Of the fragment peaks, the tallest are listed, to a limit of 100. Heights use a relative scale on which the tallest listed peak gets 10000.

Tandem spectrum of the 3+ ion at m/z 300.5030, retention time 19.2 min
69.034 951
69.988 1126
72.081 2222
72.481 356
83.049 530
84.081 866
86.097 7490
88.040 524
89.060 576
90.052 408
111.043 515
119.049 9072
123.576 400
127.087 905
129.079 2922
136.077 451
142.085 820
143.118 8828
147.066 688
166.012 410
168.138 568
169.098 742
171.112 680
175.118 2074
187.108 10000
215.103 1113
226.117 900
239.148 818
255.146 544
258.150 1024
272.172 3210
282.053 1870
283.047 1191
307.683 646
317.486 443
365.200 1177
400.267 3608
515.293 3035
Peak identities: 175.12 y1 +R | 272.17 y2 +P | 400.27 y3 +K | 515.29 y4 +D | 258.15 y4++ | 307.68 y5++ +V | 365.20 y6++ +D | 171.11 b2 +GL | 255.15 y2-NH3 | 143.12 a2 | 187.11 DV-CO internal | 215.10 DV internal | 72.08 imm(V) | 84.08 imm(K-NH3) | 86.10 imm(L/I) | 88.04 imm(D)
Possible identities:
  GLDVDKPR - 99%
Mods: none; Molecular formula: C38H66N12O13; Bonds covered: 6 of 7; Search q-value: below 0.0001; From protein: Glutamine--fructose-6-phosphate aminotransferase [isomerizing] (glmS, Q97SQ9); Location: 586-593; Protein's organism: Streptococcus pneumoniae; Measured neutral mass: 898.487 Da; Order taken from the database: G1-L2

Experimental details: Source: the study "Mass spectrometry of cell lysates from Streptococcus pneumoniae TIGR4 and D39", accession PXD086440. Species in the dataset: Streptococcus pneumoniae TIGR4 and Streptococcus pneumoniae D39. Conditions of this sample: strain: D39; genotype: wild type; material: cell lysate; extract: size-exclusion fractions 4-5, >10 kDa, SDS-PAGE band. Enzymatic digestion was performed using trypsin. Instrument used: Q Exactive HF.